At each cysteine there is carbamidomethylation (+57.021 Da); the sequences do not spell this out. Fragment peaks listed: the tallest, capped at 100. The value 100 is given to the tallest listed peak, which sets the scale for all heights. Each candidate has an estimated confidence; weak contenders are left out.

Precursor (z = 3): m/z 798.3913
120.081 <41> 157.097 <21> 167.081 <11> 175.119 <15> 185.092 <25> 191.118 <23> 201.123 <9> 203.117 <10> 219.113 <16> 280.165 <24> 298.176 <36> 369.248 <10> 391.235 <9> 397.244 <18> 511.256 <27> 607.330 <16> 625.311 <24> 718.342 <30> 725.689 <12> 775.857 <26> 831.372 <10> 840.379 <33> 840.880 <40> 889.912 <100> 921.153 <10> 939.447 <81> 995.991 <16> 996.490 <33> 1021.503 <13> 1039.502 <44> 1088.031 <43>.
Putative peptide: FAPSLVVEDADIDEGLDRFER 99%
Modified residues: none
Matched intensity: 95%
Fragment assignments:
| m/z | ion |
|---|---|
| 175.119 | y1 +R |
| 607.330 | y4 +RFE |
| 1021.503 | y8 |
| 511.256 | y8²⁺ |
| 625.311 | y10²⁺ +ID |
| 718.342 | y12²⁺ +AD |
| 775.857 | y13²⁺ +D |
| 840.379 | y14²⁺ +E |
| 889.912 | y15²⁺ +V |
| 939.447 | y16²⁺ +V |
| 995.991 | y17²⁺ +L |
| 1039.502 | y18²⁺ +S |
| 1088.031 | y19²⁺ +P |
| 725.689 | y19³⁺ |
| 219.113 | b2 +FA |
| 831.372 | y14-H2O²⁺ |
| 191.118 | a2 |
| 157.097 | int. PS-CO |
| 167.081 | int. PS-H2O |
| 185.092 | int. PS |
| 201.123 | int. SL |
| 280.165 | int. PSL-H2O |
| 298.176 | int. PSL |
| 397.244 | int. PSLV |
| 120.081 | F immonium |
| 840.880 | y14²⁺ 13C |
| 996.490 | y17²⁺ 13C |

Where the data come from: Proteins briefly run into SDS-PAGE, excised as a single band, trypsin-digested; peptides analysed by LC-MS/MS on an Orbitrap Astral. Sample details: material: biological traces on historical clothing; extract: SDS-PAGE single band, trypsin digest. The proteins were cleaved with trypsin. For these measurements the instrument was Orbitrap Astral.